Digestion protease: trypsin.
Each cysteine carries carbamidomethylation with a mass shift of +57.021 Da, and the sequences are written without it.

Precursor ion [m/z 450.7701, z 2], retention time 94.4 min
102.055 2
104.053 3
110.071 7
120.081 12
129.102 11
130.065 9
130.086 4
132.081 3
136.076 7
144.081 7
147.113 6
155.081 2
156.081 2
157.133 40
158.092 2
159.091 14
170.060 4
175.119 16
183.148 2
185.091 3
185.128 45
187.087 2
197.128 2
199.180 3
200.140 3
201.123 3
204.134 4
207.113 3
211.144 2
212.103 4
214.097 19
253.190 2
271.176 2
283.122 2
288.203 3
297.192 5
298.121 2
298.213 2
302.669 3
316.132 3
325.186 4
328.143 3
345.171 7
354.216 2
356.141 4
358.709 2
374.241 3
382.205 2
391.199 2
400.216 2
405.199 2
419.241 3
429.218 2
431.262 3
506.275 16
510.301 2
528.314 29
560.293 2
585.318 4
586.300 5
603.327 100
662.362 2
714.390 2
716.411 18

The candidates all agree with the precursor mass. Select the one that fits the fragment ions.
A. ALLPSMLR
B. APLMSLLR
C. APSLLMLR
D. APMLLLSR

A, ALLPSMLR.

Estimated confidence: 0.99
Fragment ions:
imm(M)	104.053
a2	157.133
y1-NH3	158.092
y1	175.119
internal LP-CO	183.148
internal PS	185.091
b2	185.128
internal LP	211.144
y2-NH3	271.176
y2	288.203
internal PSM-H2O	298.121
b3	298.213
internal PSM	316.132
y6++	358.709
y3	419.241
internal LPSM	429.218
y4	506.275
y5-H2O	585.318
y5-NH3	586.300
y5	603.327
y6	716.411